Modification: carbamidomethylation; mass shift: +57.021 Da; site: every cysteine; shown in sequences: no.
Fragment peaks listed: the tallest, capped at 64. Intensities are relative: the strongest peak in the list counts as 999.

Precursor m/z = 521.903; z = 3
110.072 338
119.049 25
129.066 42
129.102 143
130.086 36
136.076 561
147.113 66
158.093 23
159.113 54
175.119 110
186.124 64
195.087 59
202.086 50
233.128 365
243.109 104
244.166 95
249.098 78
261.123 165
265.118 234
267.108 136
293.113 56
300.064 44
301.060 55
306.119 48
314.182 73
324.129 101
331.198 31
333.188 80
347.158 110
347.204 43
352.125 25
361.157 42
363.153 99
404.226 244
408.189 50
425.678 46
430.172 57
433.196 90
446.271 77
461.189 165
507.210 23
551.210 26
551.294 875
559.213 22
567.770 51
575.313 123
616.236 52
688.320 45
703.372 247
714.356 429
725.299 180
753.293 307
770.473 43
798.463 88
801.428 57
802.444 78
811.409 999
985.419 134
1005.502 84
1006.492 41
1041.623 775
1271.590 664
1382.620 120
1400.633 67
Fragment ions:
110.072,imm(H)
136.076,imm(Y)
158.093,y1-NH3
175.119,y1
195.087,internal GH
233.128,internal PY-CO
249.098,internal EH-H2O
261.123,internal PY
265.118,a2
267.108,internal EH
293.113,b2
306.119,internal HEG-H2O
324.129,internal HEG
333.188,y3
404.226,y4
408.189,internal PYF
425.678,b7++
430.172,b3
461.189,internal HEGH
507.210,b8++
551.294,y5
559.213,b4
567.770,y10++
616.236,b5
714.356,y6
725.299,a6
753.293,b6
811.409,y7
1271.590,y11
1382.620,y12-H2O
1400.633,y12
Sequence: YEHEGHPYFASAR (secure, 99%)
Calculated mass: 1562.6902 Da
Explained intensity: 68%
Bonds covered: 11 of 12
Taxon: Nematostella vectensis
Precursor neutral mass: 1562.687 Da
Residues the ladder does not order: S11-A12

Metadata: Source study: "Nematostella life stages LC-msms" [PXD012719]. Taxon: Nematostella vectensis. Enzyme used for proteolysis: trypsin. Instrument of acquisition: Q Exactive. Peaks come from MaxQuant's processed lists, in which most multiply charged fragments are given as 1+.